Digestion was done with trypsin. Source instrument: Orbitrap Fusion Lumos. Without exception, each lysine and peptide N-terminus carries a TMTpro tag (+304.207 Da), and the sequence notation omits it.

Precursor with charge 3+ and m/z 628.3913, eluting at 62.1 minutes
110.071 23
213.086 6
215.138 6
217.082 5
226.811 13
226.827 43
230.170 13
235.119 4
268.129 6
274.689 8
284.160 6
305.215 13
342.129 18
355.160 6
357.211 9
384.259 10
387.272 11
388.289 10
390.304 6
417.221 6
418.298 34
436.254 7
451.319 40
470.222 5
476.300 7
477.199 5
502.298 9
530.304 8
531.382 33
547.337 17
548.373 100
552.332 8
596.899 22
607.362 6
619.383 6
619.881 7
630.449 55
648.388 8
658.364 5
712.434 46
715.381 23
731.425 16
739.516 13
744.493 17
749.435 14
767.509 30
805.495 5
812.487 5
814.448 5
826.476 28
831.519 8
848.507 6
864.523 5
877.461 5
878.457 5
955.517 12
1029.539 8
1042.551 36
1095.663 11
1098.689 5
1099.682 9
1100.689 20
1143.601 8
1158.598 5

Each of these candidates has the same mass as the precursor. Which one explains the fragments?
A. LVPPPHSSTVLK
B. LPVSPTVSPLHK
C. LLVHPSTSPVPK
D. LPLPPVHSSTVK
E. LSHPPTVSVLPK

C. Matched b and y ions stand at 2 for A, 2 for B, 11 for C, 2 for D and 4 for E.

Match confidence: 99%
Ion assignments:
* 110.071 = imm(H)
* 274.689 = y2^2
* 284.160 = internal SPV
* 305.215 = intact tag
* 384.259 = b4^2
* 390.304 = a1
* 418.298 = b1
* 451.319 = y1
* 470.222 = internal PSTSP
* 476.300 = b6^2
* 531.382 = b2
* 548.373 = y2
* 630.449 = b3
* 739.516 = a4
* 744.493 = y4
* 767.509 = b4
* 831.519 = y5
Apparently also in the isolation window: LETTVPDEYQGSAVGQINQR, charge 4, m/z 628.08; its peaks: y3 417.221, y4 530.304, b2 547.337, b3 648.388, y5 658.364, y6 715.381, b4 749.435, y7 814.448, b5 848.507, y10 1029.539